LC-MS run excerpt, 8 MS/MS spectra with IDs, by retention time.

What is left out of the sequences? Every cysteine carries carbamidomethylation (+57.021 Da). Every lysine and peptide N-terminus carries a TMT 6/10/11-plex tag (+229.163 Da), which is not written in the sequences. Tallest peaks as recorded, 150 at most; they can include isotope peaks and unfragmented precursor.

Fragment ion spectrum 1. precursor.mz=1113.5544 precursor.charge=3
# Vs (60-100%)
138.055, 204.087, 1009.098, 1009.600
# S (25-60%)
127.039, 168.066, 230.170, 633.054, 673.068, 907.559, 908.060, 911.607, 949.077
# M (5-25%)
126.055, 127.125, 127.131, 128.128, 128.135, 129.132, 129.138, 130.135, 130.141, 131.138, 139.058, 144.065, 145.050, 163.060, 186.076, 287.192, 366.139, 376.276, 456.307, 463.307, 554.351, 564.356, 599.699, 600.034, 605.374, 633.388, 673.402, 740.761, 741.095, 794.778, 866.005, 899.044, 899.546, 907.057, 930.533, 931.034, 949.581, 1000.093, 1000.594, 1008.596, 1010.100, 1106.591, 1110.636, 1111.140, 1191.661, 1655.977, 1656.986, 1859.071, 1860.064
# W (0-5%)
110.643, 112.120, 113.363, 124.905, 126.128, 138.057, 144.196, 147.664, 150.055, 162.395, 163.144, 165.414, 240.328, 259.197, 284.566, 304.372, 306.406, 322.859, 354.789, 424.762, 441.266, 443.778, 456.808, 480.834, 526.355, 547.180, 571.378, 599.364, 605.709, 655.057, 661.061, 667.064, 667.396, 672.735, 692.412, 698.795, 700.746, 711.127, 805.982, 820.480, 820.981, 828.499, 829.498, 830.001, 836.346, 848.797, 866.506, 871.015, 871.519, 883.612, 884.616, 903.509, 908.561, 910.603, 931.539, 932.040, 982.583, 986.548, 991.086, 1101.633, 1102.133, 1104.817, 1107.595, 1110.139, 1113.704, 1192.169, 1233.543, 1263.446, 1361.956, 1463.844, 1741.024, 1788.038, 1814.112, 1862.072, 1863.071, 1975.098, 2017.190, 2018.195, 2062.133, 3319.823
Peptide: GPGIKPNQTSK carrying about 1525 Da of N-glycan of unsettled composition
How sure: 90%
What each peak is:
Y1++	1009.098
HexNAc fragment	138.055
HexNAc	204.087
Y1++ isotope	1009.600
Y0++	907.559
HexNAc-2H2O	168.066
tag ion	230.170
Y1+++	673.068
b(5)	911.607
Y0++ isotope	908.060
reporter	128.135
HexNAc-H2O	186.076
reporter	129.138
reporter	130.135
reporter	131.138
reporter	129.132
reporter	128.128
reporter	127.131
reporter	127.125
Y1+++ isotope	673.402
reporter	130.141
Y2++	1110.636
Y0+++	605.374
Y1++ 2nd isotope	1010.100
Y2++ isotope	1111.140
y(2)	463.307
Y3+++	794.778
HexNAc fragment	144.065
b(5)++	456.307
Y2+++	740.761
HexNAc fragment isotope	139.058
b(1)	287.192
HexHexNAc	366.139
y(1)	376.276
y(3)	564.356
Y2+++ isotope	741.095
Y3++	1191.661
b(4)	554.351
a(4)	526.355
a(5)	883.612
Y0++ 2nd isotope	908.561
y(6)	903.509
Y0+++ isotope	605.709
Y1	2017.190
Y1 isotope	2018.195
b(5)++ isotope	456.808
Y0	1814.112
b(3)	441.266
Y3++ isotope	1192.169
reporter	126.128
a(1)	259.197
y(4)	692.412
Y4+++	848.797
a(5) isotope	884.616

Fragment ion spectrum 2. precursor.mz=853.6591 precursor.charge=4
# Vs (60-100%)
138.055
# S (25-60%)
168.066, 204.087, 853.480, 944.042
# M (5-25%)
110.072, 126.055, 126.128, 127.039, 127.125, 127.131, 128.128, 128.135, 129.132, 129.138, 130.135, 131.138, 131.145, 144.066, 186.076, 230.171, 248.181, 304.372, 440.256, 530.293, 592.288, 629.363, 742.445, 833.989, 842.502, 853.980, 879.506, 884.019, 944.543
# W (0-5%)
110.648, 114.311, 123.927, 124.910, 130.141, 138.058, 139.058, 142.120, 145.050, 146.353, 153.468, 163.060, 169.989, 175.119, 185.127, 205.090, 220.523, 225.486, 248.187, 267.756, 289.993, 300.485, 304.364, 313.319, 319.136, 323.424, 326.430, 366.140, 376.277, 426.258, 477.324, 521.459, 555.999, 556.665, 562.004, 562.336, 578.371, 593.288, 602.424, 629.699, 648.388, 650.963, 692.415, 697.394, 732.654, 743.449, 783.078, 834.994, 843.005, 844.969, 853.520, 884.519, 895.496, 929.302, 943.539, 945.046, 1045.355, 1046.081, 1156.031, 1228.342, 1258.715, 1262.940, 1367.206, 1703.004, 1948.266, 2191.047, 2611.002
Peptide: YHVLHINTTK plus an N-glycan near 1728 Da; its composition is open
How sure: 90%
What each peak is:
HexNAc fragment	138.055
HexNAc	204.087
HexNAc-2H2O	168.066
Y1++	944.042
Y1++ isotope	944.543
tag ion	230.171
reporter	131.145
b(4)	742.445
reporter	126.128
b(3)	629.363
reporter	128.128
imm(H)	110.072
Y0++	842.502
reporter	129.138
HexNAc-H2O	186.076
reporter	131.138
b(2)	530.293
reporter	128.135
reporter	127.131
HexNAc fragment	144.066
reporter	129.132
b(5)++	440.256
reporter	127.125
reporter	130.135
b(5)	879.506
y(4)	692.415
Y1++ 2nd isotope	945.046
HexHexNAc	366.140
Y0++ isotope	843.005
Y0+++	562.004
Y0+++ isotope	562.336
y(3)	578.371
b(4) isotope	743.449
y(2)	477.324
reporter	130.141
y(1)	376.277
HexNAc isotope	205.090
HexNAc fragment isotope	139.058
Y2+++	697.394

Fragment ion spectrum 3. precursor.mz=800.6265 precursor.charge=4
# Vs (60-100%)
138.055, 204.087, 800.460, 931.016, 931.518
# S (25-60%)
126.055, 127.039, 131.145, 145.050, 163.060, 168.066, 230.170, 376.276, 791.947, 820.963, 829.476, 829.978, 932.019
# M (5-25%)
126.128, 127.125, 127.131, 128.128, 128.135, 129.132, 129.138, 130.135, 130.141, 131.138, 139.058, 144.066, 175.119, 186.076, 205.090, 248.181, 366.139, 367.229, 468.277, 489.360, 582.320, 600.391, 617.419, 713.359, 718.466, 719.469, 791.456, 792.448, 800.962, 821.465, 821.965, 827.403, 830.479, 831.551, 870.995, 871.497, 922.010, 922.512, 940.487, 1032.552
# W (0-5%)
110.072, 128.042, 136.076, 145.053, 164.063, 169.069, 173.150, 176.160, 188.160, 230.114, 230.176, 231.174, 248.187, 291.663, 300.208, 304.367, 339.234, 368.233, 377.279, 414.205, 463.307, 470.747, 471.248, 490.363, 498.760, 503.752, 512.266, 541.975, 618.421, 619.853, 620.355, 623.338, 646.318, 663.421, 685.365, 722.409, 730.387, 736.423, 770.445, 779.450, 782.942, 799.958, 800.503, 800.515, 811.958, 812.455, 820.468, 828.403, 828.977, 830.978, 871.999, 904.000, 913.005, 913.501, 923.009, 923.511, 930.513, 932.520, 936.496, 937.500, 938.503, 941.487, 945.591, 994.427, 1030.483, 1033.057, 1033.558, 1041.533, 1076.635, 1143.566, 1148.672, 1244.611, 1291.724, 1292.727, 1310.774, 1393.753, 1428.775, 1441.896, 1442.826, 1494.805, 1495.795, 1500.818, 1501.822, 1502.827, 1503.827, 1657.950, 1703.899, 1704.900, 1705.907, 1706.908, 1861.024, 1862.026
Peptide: HTNMN[Glycan:HexNAc2Hex7]LTQLK at M+1
How sure: 90%
Source protein: Serum paraoxonase/arylesterase 2 (PON2, Q15165); Protein positions: 250-259; Protein's organism: Homo sapiens
What each peak is:
HexNAc fragment	138.055
HexNAc	204.087
Y1++	931.016
Y1++ isotope	931.518
HexNAc-2H2O	168.066
Y0++	829.476
tag ion	230.170
y(1)	376.276
Y0++ isotope	829.978
Y1++ 2nd isotope	932.019
reporter	131.145
y(2)	489.360
HexNAc-H2O	186.076
reporter	126.128
reporter	130.135
reporter	127.131
reporter	129.132
reporter	127.125
reporter	129.138
y(4)	718.466
reporter	128.135
y(3)	617.419
reporter	131.138
b(1)	367.229
reporter	128.128
reporter	130.141
Y0++ 2nd isotope	830.479
HexNAc fragment	144.066
b(3)	582.320
b(5)	827.403
y(4) isotope	719.469
b(6)	940.487
y(3)-NH3	600.391
HexNAc fragment isotope	139.058
HexHexNAc	366.139
y(5)	831.551
b(4)	713.359
b(2)	468.277
Y2++	1032.552
HexNAc isotope	205.090
Y1++ 3rd isotope	932.520
Y2++ isotope	1033.057
y(3) isotope	618.421
a(1)	339.234
b(5)++	414.205
Y2++ 2nd isotope	1033.558
b(5) isotope	828.403
HexNAc-2H2O isotope	169.069
b(7)-H2O++	512.266
tag ion isotope	231.174
b(6)++	470.747
y(7)	1076.635
y(9)	1291.724
Y1	1861.024
y(1) isotope	377.279
b(6)++ isotope	471.248
b(7)	1041.533
b(3)++	291.663
Y1 isotope	1862.026
y(2) isotope	490.363
y(9) isotope	1292.727
b(1) isotope	368.233
y(6)	945.591
Y0	1657.950
imm(H)	110.072
Y0++ 3rd isotope	830.978
b(6) isotope	941.487
internal-TQ	230.114
a(4)	685.365

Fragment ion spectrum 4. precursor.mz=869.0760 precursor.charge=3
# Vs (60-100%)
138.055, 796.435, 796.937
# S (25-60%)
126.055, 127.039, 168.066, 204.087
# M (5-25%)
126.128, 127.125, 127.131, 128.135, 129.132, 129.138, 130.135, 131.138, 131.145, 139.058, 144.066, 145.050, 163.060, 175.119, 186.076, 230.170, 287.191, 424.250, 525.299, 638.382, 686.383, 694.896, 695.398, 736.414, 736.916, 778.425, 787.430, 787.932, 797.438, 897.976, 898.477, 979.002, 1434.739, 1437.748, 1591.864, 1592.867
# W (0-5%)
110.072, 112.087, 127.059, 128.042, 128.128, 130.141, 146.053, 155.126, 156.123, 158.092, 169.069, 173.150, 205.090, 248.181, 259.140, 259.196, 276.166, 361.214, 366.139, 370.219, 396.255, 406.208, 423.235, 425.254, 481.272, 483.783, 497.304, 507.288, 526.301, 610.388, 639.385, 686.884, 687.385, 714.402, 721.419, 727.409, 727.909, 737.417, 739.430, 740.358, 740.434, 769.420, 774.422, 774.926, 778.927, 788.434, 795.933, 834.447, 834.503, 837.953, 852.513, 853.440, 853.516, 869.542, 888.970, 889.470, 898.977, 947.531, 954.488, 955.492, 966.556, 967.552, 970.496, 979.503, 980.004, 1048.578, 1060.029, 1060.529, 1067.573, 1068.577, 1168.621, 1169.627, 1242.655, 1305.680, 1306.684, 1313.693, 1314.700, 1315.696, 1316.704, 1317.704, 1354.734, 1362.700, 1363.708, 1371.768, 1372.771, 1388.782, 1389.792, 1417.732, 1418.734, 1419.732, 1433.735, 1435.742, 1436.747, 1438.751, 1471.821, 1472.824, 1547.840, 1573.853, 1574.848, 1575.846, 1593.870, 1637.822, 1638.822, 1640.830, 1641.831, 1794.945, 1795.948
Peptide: GHTLTLN[Glycan:HexNAc2Hex5]FTR
How sure: 90%
Source protein: Lysosome-associated membrane glycoprotein 1 (LAMP1, P11279); Protein positions: 97-106; Protein's organism: Homo sapiens
What each peak is:
HexNAc fragment	138.055
Y1++	796.435
Y1++ isotope	796.937
HexNAc	204.087
HexNAc-2H2O	168.066
reporter	126.128
Y2++	897.976
Y1++ 2nd isotope	797.438
Y1	1591.864
HexNAc-H2O	186.076
Y2++ isotope	898.477
Y1 isotope	1592.867
Y0++	694.896
tag ion	230.170
y(1)	175.119
HexNAc fragment	144.066
b(2)	424.250
reporter	128.135
reporter	127.125
reporter	127.131
reporter	129.138
b(3)	525.299
reporter	130.135
b(1)	287.191
HexNAc fragment isotope	139.058
reporter	129.132
Y3++	979.002
Y0++ isotope	695.398
b(4)	638.382
reporter	131.145
reporter	131.138
reporter	128.128
a(2)	396.255
Y2++ 2nd isotope	898.977
b(5)	739.430
Y3++ isotope	979.503
Y0	1388.782
reporter	130.141
Y1 2nd isotope	1593.870
b(6)	852.513
HexNAc isotope	205.090
y(3)	423.235
b(7)	966.556
b(5)-H2O++	361.214
b(5)-H2O	721.419
Y0 isotope	1389.792
a(1)	259.196
imm(H)	110.072
a(3)	497.304
y(2)	276.166
HexHexNAc	366.139
a(4)	610.388
Y2	1794.945
HexNAc-2H2O isotope	169.069
b(5)++	370.219
b(6)-H2O	834.503
y(1)-NH3	158.092
b(3)-H2O	507.288
Y2 isotope	1795.948
imm(R-NH3)	112.087
Y3++ 2nd isotope	980.004
y(2)-NH3	259.140
b(5) isotope	740.434
Y4++	1060.029
b(2) isotope	425.254
y(8)-H2O	947.531
b(7) isotope	967.552
b(3) isotope	526.301
b(6) isotope	853.516
y(3)-NH3	406.208
Y4++ isotope	1060.529
b(7)++	483.783
b(4) isotope	639.385

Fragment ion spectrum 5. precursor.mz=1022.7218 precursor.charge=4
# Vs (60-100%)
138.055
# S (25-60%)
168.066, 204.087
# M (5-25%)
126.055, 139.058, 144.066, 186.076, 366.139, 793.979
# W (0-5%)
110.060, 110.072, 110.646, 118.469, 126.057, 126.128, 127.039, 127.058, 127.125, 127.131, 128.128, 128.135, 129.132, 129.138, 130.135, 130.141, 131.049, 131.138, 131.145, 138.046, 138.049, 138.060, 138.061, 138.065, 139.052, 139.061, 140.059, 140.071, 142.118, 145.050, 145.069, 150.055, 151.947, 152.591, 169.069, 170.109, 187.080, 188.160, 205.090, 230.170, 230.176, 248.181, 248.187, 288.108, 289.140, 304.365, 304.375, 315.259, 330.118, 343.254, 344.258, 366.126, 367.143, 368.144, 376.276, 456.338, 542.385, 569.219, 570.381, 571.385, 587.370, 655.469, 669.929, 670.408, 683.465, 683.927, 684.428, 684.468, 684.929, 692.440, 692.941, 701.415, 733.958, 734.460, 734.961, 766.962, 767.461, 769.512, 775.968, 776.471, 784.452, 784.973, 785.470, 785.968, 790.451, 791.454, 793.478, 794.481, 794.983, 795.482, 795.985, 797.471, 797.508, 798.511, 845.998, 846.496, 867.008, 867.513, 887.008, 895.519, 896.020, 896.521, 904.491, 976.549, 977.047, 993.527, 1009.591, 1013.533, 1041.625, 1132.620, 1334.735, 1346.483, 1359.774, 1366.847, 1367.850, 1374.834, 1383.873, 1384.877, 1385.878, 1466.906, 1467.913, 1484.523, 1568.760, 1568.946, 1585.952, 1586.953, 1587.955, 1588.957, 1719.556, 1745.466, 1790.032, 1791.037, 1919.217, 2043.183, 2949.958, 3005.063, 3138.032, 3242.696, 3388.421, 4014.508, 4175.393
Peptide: LLNINPNK plus an N-glycan near 2702 Da; its composition is open, taking the precursor as the M+2 isotope peak
How sure: 90%
What each peak is:
HexNAc fragment	138.055
HexNAc-2H2O	168.066
HexNAc	204.087
HexHexNAc	366.139
HexNAc-H2O	186.076
Y1++	793.979
HexNAc fragment	144.066
Y1++ isotope	794.481
Y1	1586.953
HexNAc-2H2O isotope	169.069
HexHexNAc isotope	367.143
Y1 isotope	1587.955
HexNAc isotope	205.090
tag ion	230.170
b(5)	797.508
Y2++	895.519
Y2++ isotope	896.020
Y0	1383.873
Y1++ 2nd isotope	794.983
b(3)	570.381
HexNAc-H2O isotope	187.080
reporter	131.145
Y0 isotope	1384.877
b(5) isotope	798.511
reporter	129.132
reporter	129.138
reporter	131.138
reporter	130.135
reporter	128.135
reporter	127.125
Y1 2nd isotope	1588.957
reporter	128.128
reporter	127.131
Y2++ 2nd isotope	896.521
reporter	130.141
b(3) isotope	571.385
HexNAc fragment isotope	145.069
reporter	126.128
Y1++ 3rd isotope	795.482
HexHexNAc 2nd isotope	368.144
a(5)	769.512
Y0 2nd isotope	1385.878

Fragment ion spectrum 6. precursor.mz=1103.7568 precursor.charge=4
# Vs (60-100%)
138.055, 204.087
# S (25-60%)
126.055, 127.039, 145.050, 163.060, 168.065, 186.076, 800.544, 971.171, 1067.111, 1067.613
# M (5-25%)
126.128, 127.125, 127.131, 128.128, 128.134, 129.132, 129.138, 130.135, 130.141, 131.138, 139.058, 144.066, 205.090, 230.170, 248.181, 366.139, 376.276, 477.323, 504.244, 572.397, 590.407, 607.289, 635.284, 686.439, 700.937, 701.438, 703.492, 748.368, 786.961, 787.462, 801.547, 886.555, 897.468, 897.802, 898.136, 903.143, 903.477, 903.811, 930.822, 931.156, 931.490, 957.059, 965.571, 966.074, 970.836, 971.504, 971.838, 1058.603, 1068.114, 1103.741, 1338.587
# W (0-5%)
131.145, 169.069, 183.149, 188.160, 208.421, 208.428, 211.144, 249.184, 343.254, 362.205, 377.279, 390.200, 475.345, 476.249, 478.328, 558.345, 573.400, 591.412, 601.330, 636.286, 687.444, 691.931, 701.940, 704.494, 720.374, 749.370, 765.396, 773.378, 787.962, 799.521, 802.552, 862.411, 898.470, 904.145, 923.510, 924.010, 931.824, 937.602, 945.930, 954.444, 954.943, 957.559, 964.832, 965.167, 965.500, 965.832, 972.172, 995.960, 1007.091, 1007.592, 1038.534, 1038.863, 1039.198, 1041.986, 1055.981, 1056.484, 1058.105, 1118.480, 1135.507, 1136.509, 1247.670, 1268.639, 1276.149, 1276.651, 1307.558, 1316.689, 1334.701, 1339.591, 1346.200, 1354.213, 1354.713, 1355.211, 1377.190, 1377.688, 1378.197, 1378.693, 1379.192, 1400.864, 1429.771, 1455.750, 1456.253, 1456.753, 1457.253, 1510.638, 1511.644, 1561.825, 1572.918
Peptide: LSQGNTTLSINPVK plus an N-glycan near 2482 Da; its composition is open
How sure: 90%
What each peak is:
HexNAc fragment	138.055
HexNAc	204.087
HexNAc-2H2O	168.065
Y1++	1067.111
Y1++ isotope	1067.613
HexNAc-H2O	186.076
y(3)	572.397
tag ion	230.170
y(1)	376.276
reporter	129.132
reporter	129.138
y(4)	686.439
reporter	130.135
reporter	126.128
reporter	128.134
reporter	127.131
reporter	131.138
reporter	128.128
Y0++	965.571
reporter	127.125
HexNAc fragment	144.066
reporter	130.141
Y0++ isotope	966.074
HexHexNAc	366.139
y(6)	886.555
Y1++ 2nd isotope	1068.114
HexNAc fragment isotope	139.058
HexNAc isotope	205.090
reporter	131.145
y(3) isotope	573.400
b(1)	343.254
y(4) isotope	687.444
y(5)	799.521
y(1) isotope	377.279
HexNAc-2H2O isotope	169.069
y(2)	475.345
b(3)	558.345

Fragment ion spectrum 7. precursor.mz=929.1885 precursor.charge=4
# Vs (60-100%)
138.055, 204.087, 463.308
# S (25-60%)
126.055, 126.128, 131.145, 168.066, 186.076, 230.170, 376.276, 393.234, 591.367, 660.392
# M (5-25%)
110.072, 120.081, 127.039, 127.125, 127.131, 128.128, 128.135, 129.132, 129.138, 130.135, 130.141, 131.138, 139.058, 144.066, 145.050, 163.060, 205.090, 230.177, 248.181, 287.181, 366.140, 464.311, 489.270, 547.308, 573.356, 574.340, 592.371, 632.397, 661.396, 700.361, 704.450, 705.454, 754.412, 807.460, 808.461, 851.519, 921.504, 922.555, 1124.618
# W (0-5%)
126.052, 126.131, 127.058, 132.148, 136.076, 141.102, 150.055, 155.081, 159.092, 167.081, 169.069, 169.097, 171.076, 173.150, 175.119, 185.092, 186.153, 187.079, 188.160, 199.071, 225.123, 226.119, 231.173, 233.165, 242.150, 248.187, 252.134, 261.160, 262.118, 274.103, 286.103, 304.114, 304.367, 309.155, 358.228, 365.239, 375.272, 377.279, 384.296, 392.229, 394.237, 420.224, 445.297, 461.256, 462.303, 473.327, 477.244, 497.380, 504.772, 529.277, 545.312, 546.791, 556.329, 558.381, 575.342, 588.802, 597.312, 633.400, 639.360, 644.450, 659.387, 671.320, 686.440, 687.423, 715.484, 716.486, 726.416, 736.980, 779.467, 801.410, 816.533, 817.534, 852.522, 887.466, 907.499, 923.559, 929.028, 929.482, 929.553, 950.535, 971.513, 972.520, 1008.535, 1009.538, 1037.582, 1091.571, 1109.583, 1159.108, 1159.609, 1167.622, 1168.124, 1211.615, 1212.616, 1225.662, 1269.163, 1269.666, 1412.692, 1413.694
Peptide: YPGIFN[Glycan:HexNAc2Hex6]STTSDAFLQSK at M+1
How sure: 90%
Source protein: 2-hydroxyacylsphingosine 1-beta-galactosyltransferase (UGT8, Q16880); Protein positions: 73-89; Protein's organism: Homo sapiens
What each peak is:
HexNAc	204.087
HexNAc fragment	138.055
y(2)	463.308
reporter	126.128
reporter	131.145
y(3)	591.367
HexNAc-2H2O	168.066
tag ion	230.170
y(1)	376.276
b(4)	660.392
HexNAc-H2O	186.076
b(1)	393.234
imm(F)	120.081
y(4)	704.450
reporter	127.131
reporter	128.135
reporter	129.132
reporter	129.138
b(5)	807.460
reporter	130.135
reporter	128.128
reporter	131.138
reporter	127.125
reporter	130.141
y(5)	851.519
y(3)-NH3	574.340
b(6)	921.504
HexNAc fragment	144.066
a(4)	632.397
b(3)	547.308
y(3) isotope	592.371
y(2) isotope	464.311
y(3)-H2O++	287.181
y(6)	922.555
HexHexNAc	366.140
y(3)-H2O	573.356
y(4) isotope	705.454
HexNAc fragment isotope	139.058
b(5) isotope	808.461
b(4) isotope	661.396
y(8)	1124.618
HexNAc isotope	205.090
b(11)	1412.692
Y1++	1269.163
y(5) isotope	852.522
b(7)	1008.535
Y0++	1167.622
Y0++ isotope	1168.124
a(1)	365.239
imm(Y)	136.076
y(1) isotope	377.279
Y1++ isotope	1269.666
y(16)++	971.513
y(7)	1037.582
tag ion isotope	231.173
internal-LQ	242.150
y(2)-H2O	445.297
y(9)	1225.662
a(4) isotope	633.400
b(8)	1109.583
internal-IF-CO	233.165
internal-PG	155.081
y(3)-NH3 isotope	575.342
a(5)	779.467
y(6) isotope	923.559
b(1) isotope	394.237
HexNAc-2H2O isotope	169.069
reporter	126.131
b(7) isotope	1009.538
y(4)-NH3	687.423
internal-PGIFN	529.277
internal-TSD	304.114
HexNAc-H2O isotope	187.079
internal-FN	262.118
reporter isotope	132.148
internal-IF	261.160
internal-TSD-H2O	286.103
b(11) isotope	1413.694
b(8)-H2O	1091.571
internal-SDA	274.103
y(4)-H2O	686.440

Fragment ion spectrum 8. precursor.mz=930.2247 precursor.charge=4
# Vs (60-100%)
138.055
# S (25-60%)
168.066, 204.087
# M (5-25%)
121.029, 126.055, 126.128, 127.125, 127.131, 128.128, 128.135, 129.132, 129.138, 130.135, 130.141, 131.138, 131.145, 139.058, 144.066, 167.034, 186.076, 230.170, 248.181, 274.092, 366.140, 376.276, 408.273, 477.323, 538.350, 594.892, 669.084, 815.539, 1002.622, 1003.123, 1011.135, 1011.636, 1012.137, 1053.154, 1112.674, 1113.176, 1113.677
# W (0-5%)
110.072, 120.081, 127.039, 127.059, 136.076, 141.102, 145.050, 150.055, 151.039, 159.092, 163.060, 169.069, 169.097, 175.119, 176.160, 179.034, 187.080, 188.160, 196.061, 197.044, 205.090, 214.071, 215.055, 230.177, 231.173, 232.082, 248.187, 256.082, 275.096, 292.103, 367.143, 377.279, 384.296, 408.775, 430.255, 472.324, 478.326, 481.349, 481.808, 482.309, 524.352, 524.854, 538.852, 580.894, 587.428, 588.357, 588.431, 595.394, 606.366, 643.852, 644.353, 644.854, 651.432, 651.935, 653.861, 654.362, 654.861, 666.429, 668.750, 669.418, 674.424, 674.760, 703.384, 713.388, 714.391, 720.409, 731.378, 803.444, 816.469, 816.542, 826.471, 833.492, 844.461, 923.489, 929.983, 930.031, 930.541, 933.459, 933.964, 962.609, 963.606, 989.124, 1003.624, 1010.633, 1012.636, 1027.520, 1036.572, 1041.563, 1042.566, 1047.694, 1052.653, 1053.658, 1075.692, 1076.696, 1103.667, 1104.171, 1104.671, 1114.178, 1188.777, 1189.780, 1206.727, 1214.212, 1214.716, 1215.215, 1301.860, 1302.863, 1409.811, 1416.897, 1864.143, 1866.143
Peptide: KLDFIILNETK, glycosylated (about 1696 Da of glycan, composition uncertain), taking the precursor as the M+1 isotope peak
How sure: 90%
What each peak is:
HexNAc fragment	138.055
HexNAc	204.087
HexNAc-2H2O	168.066
Y1++ isotope	1113.176
Y1++	1112.674
HexNAc-H2O	186.076
reporter	131.145
Y0++ isotope	1011.636
tag ion	230.170
Y0++	1011.135
Y1++ 2nd isotope	1113.677
reporter	128.135
HexHexNAc	366.140
b(3)++	408.273
reporter	129.132
b(3)	815.539
reporter	130.135
reporter	128.128
reporter	130.141
b(5)++	538.350
reporter	129.138
reporter	127.125
HexNAc fragment	144.066
reporter	127.131
reporter	131.138
reporter	126.128
HexNAc fragment isotope	139.058
b(6)++	594.892
y(1)	376.276
Y0++ 2nd isotope	1012.137
y(2)	477.323
HexNAc isotope	205.090
HexNAc-2H2O isotope	169.069
b(5)++ isotope	538.852
b(6)++ isotope	595.394
Y1++ 3rd isotope	1114.178
b(5)	1075.692
b(6)	1188.777
b(4)++	481.808
b(1)	587.428
y(3)	606.366
b(3)++ isotope	408.775
b(4)	962.609
b(3) isotope	816.542
Y0+++ isotope	674.760
b(7)++	651.432
b(5) isotope	1076.696
y(4)	720.409
b(7)	1301.860
b(6) isotope	1189.780
a(5)	1047.694
y(3)-H2O	588.357
y(5)-NH3	816.469
Y0+++	674.424
Y2++ isotope	1214.716
tag ion isotope	231.173
b(4)++ isotope	482.309
b(4) isotope	963.606
Y0++ 3rd isotope	1012.636
HexNAc-H2O isotope	187.080
b(7) isotope	1302.863
y(8)	1206.727
imm(F)	120.081
y(4)-NH3	703.384
b(7)++ isotope	651.935
y(5)	833.492
y(2) isotope	478.326
y(1) isotope	377.279
Y2++	1214.212
precursor++++	929.983
HexHexNAc isotope	367.143
b(1) isotope	588.431
Y2++ 2nd isotope	1215.215

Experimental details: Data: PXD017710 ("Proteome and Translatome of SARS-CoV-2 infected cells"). The sample under study is from Homo sapiens. Experimental condition: run type: fraction series; material: cells; fraction: 6. Proteins were cut into peptides with trypsin. Fragmentation: HCD; instrument: Q Exactive HF.